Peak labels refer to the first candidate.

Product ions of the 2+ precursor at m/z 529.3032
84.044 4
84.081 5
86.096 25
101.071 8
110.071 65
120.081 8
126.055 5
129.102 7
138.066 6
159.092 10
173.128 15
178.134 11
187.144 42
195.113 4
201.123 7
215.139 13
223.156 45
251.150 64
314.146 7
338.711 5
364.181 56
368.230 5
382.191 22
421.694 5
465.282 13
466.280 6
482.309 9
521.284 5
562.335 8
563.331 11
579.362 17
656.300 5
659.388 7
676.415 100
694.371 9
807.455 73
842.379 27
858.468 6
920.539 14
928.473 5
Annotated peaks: L/I immonium 86.096, H immonium 110.071, int. PP 195.113, a2 223.156, b2 251.150, y6++ 338.711, b3-H2O 364.181, y3-NH3 368.230, b3 382.191, y4-NH3 465.282, y4 482.309, y5-NH3 562.335, y5 579.362, y6-NH3 659.388, y6 676.415, y7 807.455, y8 920.539
Candidates, best first:
- HLMPPPPRL (prob. 99%)
Modifications: none | Mass error: +1.5 ppm | Intensity explained: 70% | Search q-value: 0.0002 | Organism: Homo sapiens | Measured neutral mass: 1056.592 Da | Order not shown by the fragments: P6-L9

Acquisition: Biological source: Homo sapiens. Sample preparation did not include digestion with a protease. The instrument was Orbitrap Fusion, and the fragmentation method was HCD.